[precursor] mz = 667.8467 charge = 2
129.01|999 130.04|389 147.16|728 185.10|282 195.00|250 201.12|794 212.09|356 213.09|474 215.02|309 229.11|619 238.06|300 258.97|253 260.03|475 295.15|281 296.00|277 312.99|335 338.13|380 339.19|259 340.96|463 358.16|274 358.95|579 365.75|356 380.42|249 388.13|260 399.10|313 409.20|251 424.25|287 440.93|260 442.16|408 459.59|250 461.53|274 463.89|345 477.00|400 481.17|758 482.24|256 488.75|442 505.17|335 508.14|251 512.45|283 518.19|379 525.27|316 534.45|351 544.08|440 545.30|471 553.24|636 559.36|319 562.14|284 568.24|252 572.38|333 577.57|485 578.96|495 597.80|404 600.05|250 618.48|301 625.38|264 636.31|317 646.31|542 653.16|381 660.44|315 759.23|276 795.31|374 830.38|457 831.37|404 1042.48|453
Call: VEEM[Oxidation]AIKEEIK
Confidence: confident
Molecular formula: C57H99N13O21S | Monoisotopic mass: 1333.6799 Da | Mass error: -0.8 ppm | Explained intensity: 27% | Bonds covered: 9 of 10 | Taxon: Rattus norvegicus | Observed mass: 1333.679 Da
Marked peaks: 129.01: y1-H2O, 147.16: y1, 201.12: a2, 229.11: b2, 260.03: y2, 358.16: b3, 380.42: y6^2, 409.20: b7^2, 505.17: b4, 518.19: y4, 618.48: y10^2, 646.31: y5, 759.23: y6, 830.38: y7

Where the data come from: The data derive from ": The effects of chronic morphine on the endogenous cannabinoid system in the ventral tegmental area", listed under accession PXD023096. The origin of the sample is Rattus norvegicus. The instrument used was Orbitrap Fusion Lumos. Fragment masses are of low resolution, good to about 0.5 m/z.